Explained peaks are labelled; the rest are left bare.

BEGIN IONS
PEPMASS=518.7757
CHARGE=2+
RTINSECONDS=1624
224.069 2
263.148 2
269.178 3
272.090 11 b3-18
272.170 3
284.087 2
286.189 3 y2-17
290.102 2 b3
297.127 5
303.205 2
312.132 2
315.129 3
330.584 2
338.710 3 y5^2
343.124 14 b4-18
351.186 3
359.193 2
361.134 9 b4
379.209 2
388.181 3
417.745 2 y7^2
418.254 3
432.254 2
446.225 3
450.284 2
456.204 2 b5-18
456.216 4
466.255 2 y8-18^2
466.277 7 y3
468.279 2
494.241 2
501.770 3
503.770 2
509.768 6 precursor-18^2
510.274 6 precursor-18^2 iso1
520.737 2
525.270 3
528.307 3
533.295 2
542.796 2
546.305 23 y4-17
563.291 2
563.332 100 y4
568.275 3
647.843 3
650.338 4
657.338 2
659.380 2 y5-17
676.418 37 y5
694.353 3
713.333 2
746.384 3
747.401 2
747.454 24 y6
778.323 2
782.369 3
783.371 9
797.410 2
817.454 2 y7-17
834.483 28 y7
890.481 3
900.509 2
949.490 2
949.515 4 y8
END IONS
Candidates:
1) SDSALPYKR (confident, 99%)
Mods: none | Chemical formula: C45H73N13O15 | Intensity explained: 70% | Bond coverage: 6 of 8 | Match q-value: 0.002 | Precursor neutral mass: 1035.537 Da | Termini: one end was not made by the enzyme | Order not fixed by the main ion series: Y7-R9

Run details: Material from Adineta vaga was analysed. Conditions of this sample: material: whole animal soluble protein extract. The protease here was trypsin. The mass spectrometer was timsTOF Pro.